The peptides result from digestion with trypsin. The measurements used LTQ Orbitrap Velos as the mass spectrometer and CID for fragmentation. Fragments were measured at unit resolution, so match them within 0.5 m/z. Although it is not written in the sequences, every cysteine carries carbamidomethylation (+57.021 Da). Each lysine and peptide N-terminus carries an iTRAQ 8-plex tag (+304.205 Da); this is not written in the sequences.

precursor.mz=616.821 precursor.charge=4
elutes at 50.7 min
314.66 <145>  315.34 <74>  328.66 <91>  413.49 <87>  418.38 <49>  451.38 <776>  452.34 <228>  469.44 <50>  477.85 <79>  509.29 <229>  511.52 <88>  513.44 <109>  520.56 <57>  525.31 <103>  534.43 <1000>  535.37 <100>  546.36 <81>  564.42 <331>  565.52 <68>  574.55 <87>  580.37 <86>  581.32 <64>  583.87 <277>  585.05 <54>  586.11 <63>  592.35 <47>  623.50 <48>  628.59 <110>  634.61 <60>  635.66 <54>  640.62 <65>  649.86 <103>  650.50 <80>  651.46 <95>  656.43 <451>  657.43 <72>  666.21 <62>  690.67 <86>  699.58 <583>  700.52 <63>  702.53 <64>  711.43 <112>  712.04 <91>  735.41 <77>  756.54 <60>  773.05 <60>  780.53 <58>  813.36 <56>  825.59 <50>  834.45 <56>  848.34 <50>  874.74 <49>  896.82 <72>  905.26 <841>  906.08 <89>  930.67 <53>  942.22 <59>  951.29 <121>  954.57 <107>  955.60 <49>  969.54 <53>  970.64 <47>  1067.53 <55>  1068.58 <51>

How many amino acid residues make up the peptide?
Its length is 17 residues.

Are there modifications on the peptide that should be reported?
Yes: oxidation on M1 and oxidation on M15.

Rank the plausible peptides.
M[+15.9949]GFPSNIVDSAAENM[+15.9949]IK
Probability: 99%
Other candidates: none

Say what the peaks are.
y1 451.38 | y2 564.42 | y3 711.43 | y4 825.59 | y4++ 413.49 | y5 954.57 | y6++ 513.44 | y8++ 592.35 | y9++ 649.86 | y10++ 699.58 | y14++ 905.26 | b2 509.29 | b3 656.43 | b7 1067.53 | b7++ 534.43 | b15++ 951.29 | y2-H2O 546.36 | b4-H2O 735.41 | y2 isotope 565.52 | b3 isotope 657.43 | y5 isotope 955.60

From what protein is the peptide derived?
Succinate--CoA ligase [ADP-forming] subunit beta, mitochondrial (Sucla2, A0A8I6A1U8, Rattus norvegicus), residues 228 to 244; it is shared, with other genes numbering 1.

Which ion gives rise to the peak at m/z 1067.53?
Peak m/z 1067.53 -> b7: the first 7 residues (MGFPSNI), charge 1+.

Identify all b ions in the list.
b2, b3, b7 and b15.